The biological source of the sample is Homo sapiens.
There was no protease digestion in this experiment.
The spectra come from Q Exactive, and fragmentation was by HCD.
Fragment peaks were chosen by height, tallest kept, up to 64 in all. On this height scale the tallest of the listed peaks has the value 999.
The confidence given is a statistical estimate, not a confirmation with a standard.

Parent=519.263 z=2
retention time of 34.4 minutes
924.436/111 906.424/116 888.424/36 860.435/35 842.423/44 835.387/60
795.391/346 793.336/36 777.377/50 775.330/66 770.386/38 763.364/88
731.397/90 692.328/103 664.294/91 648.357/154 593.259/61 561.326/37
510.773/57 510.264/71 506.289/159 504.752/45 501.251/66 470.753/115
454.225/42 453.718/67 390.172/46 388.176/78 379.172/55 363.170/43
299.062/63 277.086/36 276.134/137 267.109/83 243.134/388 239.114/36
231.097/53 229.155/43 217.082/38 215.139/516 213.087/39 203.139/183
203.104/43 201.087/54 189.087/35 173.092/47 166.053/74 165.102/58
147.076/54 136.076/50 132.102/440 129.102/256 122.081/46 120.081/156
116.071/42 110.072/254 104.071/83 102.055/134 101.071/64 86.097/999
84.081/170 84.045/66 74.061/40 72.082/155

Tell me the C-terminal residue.
L/I, leucine or isoleucine.

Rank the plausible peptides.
{"LEM(ox)SKTEAL": 0.99}

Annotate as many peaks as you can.
immonium T at 74.061, immonium E-H2O at 84.045, immonium K-NH3 at 84.081, immonium L/I at 86.097, immonium E at 102.055, y1+ at 132.102, internal EA-CO at 173.092, internal EA at 201.087, internal TE-CO at 203.104, y2+ at 203.139, internal TE-H2O at 213.087, a2+ at 215.139, internal TE at 231.097, b2+ at 243.134, internal EM(ox) at 277.086, internal M(ox)SK at 363.170, b3+ at 390.172, b8++ at 453.718, y5+ at 561.326, y6+ at 648.357, y7-CH4SO+ at 731.397, y7-H2O+ at 777.377, y7+ at 795.391, b7+ at 835.387, b8-CH4SO+ at 842.423, y8-CH4SO+ at 860.435, b8+ at 906.424, y8+ at 924.436

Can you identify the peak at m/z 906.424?
The peak at m/z 906.424 comes from b8+, that is, the first 8 residues (LEMSKTEA), charge 1+.

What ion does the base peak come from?
m/z 86.097 is assigned as immonium L/I, that is, the immonium ion of leucine or isoleucine.

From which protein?
RuvB-like 2 (RUVBL2, Q9Y230), residues 111 to 119.

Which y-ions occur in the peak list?
y1, y2, y5, y6, y7 and y8.